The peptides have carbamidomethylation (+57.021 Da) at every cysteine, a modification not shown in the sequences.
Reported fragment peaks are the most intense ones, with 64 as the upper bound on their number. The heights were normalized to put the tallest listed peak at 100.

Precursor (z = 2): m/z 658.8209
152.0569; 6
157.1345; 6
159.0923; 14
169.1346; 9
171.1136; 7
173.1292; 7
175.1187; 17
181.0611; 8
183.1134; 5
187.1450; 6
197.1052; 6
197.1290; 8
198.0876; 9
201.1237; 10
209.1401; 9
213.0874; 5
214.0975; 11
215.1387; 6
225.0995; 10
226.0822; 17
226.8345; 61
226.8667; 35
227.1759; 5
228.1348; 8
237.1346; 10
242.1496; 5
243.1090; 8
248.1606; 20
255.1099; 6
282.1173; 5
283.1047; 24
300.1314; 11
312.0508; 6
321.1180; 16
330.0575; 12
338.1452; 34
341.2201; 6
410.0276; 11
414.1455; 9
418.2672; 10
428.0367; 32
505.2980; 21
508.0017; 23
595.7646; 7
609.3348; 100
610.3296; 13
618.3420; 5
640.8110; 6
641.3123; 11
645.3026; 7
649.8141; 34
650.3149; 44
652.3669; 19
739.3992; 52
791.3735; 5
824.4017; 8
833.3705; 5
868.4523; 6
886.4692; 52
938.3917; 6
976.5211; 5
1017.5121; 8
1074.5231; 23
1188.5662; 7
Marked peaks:
248.1606,y2 +TK
418.2672,y4 +GL
505.2980,y5 +S
652.3669,y6 +F
739.3992,y7 +S
886.4692,y8 +F
1017.5121,y9 +M
1074.5231,y10 +G
1188.5662,y11 +N
243.1090,b2 +QN
300.1314,b3 +G
868.4523,y8-H2O
225.0995,b2-H2O
226.0822,b2-NH3
282.1173,b3-H2O
283.1047,b3-NH3
414.1455,b4-NH3
938.3917,b9-H2O
649.8141,precursor-H2O 2+
650.3149,precursor-H2O 2+ isotope
Sequence: QNGMFSFSGLTK
Confidence in the match: 99%
Monoisotopic mass: 1315.6231 Da | Bond coverage: 9 of 11 | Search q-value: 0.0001 | Taxon: Escherichia coli | Precursor neutral mass: 1315.627 Da | Residues the ladder does not order: G9-L10, T11-K12

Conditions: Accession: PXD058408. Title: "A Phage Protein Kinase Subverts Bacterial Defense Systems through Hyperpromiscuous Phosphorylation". Source organism: Escherichia coli. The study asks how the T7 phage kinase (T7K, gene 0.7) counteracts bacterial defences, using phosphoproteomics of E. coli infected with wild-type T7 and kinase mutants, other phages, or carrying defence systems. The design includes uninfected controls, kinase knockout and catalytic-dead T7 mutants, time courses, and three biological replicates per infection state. Digestion enzyme: trypsin. Fragmentation was carried out by HCD.